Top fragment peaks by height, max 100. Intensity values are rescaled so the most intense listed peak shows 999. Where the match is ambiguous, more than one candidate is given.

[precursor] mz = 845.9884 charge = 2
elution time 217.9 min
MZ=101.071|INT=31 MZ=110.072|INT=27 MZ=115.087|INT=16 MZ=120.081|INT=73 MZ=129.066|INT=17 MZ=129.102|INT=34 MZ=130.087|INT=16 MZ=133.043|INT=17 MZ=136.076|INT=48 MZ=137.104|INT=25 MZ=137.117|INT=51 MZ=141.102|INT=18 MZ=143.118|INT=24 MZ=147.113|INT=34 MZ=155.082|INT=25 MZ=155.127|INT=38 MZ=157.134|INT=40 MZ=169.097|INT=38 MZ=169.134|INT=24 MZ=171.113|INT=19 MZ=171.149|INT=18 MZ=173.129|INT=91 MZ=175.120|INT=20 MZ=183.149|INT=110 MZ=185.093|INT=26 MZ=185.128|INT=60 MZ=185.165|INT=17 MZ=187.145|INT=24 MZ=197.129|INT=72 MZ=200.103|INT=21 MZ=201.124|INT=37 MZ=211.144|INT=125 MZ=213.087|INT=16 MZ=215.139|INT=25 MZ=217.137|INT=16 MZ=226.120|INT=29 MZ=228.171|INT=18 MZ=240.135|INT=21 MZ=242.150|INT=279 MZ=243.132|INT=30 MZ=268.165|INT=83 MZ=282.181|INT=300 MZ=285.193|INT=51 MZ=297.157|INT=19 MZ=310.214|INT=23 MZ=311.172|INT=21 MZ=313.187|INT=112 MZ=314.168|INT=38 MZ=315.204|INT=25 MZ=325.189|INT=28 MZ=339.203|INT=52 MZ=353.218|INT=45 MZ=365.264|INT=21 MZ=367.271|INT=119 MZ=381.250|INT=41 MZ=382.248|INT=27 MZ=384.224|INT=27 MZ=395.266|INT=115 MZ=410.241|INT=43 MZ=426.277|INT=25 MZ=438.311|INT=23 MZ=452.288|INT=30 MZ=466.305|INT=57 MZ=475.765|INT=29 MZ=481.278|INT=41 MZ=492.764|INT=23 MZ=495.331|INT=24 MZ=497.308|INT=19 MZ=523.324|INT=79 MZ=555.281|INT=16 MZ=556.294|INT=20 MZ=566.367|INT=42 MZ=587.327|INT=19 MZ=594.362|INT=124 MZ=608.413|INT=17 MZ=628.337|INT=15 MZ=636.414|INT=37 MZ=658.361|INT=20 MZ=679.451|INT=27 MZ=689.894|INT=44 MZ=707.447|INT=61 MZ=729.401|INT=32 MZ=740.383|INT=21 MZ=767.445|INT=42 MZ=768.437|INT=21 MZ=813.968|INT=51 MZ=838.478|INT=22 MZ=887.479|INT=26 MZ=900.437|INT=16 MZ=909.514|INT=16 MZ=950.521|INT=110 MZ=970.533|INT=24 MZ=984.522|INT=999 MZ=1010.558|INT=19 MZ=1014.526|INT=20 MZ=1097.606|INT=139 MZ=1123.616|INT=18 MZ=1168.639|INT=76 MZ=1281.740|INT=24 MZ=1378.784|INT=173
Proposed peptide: GALAPLAIPSAAAAAAAAGR, probability 0.99
Calculated monoisotopic mass: 1689.9526 Da
Precursor error: +5.7 ppm
Share of listed intensity explained: 62%
Bond coverage: 12 of 19
From protein: Polypyrimidine tract-binding protein 1 (PTBP1, P26599)
Protein positions: 332-351
Protein's organism: Homo sapiens
Residues whose order the peaks leave open: G1-A2, S10-A11, A14-G19
Interpreted peaks: 175.12 = y1, 587.33 = y7, 658.36 = y8, 729.40 = y9, 887.48 = y11, 984.52 = y12, 492.76 = y12^2+, 1097.61 = y13, 1168.64 = y14, 1281.74 = y15, 1378.78 = y16, 689.89 = y16^2+, 129.07 = b2, 242.15 = b3, 313.19 = b4, 410.24 = b5, 523.32 = b6, 594.36 = b7, 707.45 = b8, 101.07 = a2, 285.19 = a4, 382.25 = a5, 495.33 = a6, 566.37 = a7, 679.45 = a8, 141.10 = AP-CO internal, 157.13 = AL-CO internal, 169.10 = AP internal, 183.15 = PL-CO internal, 185.09 = PS internal, 185.13 = AL internal, 200.10 = AAG internal, 211.14 = PL internal, 282.18 = LAP internal, 353.22 = ALAP internal, 395.27 = LAPL internal

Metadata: The sample was prepared from Homo sapiens. Experimental condition: material: formalin-fixed paraffin-embedded tumor tissue; clinical group: diffuse large B-cell lymphoma; mixed: patient tumor and super-SILAC cell line standard; extract: tryptic peptides, strong anion exchange fractionation. Tandem mass spectra were obtained by HCD.